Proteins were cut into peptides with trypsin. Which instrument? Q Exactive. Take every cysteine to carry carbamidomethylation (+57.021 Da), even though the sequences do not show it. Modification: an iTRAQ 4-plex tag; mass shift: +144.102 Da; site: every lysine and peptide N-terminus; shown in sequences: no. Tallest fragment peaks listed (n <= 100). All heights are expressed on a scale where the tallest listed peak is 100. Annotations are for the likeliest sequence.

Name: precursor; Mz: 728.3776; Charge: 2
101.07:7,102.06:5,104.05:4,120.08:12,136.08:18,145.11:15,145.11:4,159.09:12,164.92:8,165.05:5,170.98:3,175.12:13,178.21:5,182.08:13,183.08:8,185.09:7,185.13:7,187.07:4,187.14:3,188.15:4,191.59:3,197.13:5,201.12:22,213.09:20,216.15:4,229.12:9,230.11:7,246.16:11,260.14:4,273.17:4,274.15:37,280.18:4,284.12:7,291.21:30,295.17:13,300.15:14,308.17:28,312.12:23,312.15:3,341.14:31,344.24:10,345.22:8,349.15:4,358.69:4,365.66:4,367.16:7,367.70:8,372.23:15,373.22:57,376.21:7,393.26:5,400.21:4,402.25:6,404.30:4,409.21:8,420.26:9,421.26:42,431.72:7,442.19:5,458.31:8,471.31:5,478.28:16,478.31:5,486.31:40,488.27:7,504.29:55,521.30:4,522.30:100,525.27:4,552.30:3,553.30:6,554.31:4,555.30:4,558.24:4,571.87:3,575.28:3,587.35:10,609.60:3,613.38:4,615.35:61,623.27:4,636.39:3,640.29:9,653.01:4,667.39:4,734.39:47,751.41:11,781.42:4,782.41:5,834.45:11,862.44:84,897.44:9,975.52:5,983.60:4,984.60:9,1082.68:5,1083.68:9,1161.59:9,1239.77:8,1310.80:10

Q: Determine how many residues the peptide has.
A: Peptide length = 11 residues.

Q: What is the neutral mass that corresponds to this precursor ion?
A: 1454.741 Da, calculated as (m/z − 1.00728) × 2.

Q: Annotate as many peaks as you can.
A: y1 +Y 182.08, y2 +L 295.17, b1 +Y 308.17, b2 +I 421.26, b3 +T 522.30, b5 +PD 734.39, b6 +Q 862.44, b7 +L 975.52, b9 +AD 1161.59, b3-H2O 504.29, a1 280.18, a2 393.26, a6 834.45, int. LAD 300.15, int. PDQ 341.14, int. TPDQ 442.19, int. PDQLA 525.27, int. PDQLAD 640.29, Imm-Q 101.07, Imm-Y 136.08

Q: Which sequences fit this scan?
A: YITPDQLADLY (99%)